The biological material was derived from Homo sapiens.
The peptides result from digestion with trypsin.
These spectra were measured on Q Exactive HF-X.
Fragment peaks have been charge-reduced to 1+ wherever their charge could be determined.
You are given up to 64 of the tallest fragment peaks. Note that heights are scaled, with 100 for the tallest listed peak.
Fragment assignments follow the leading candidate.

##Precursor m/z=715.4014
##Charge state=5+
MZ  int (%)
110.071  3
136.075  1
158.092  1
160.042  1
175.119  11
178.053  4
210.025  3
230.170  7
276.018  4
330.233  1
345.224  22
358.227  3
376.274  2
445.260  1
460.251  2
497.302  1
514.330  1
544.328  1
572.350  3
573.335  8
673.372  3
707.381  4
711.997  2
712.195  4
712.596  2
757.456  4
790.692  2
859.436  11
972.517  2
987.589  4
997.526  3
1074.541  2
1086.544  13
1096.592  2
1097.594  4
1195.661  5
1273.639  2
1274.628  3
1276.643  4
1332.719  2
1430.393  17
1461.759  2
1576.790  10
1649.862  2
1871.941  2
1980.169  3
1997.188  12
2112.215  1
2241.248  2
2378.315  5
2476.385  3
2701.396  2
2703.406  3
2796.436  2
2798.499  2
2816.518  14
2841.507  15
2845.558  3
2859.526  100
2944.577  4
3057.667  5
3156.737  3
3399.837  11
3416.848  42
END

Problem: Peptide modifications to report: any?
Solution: Yes, it bears a TMT 6/10/11-plex tag on the N-terminus, a TMT 6/10/11-plex tag on K14 and a TMT 6/10/11-plex tag on K15.

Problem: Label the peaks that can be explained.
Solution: y1+ +R = 175.119, y6+ = 757.456, y9+ +PQD = 1097.594, y13+ = 1997.188, y14+ +D = 2112.215, y15+ +E = 2241.248, y16+ +H = 2378.315, b2+ +[+229.1629]-RQ = 514.330, b6+ = 997.526, b7+ +V = 1096.592, b8+ +V = 1195.661, b9+ +H = 1332.719, b10+ +E = 1461.759, b11+ +D = 1576.790, b15+ = 2476.385, b18+ +PQD = 2816.518, b19+ +Q = 2944.577, b20+ +L = 3057.667, b21+ +V = 3156.737, y1-NH3+ = 158.092, y13-NH3+ = 1980.169, b2-NH3+ = 497.302, b18-H2O+ = 2798.499, p-NH3^5 = 711.997, imm. H = 110.071, intact tag = 230.170, p-NH3^5 isotope = 712.195

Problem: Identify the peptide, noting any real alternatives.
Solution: [+229.1629]-RQPQEEVVHEDQGK[+229.1629]K[+229.1629]PQDQLVIER - secure

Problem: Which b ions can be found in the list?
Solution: b2, b6, b7, b8, b9, b10, b11, b15, b18, b19, b20 and b21.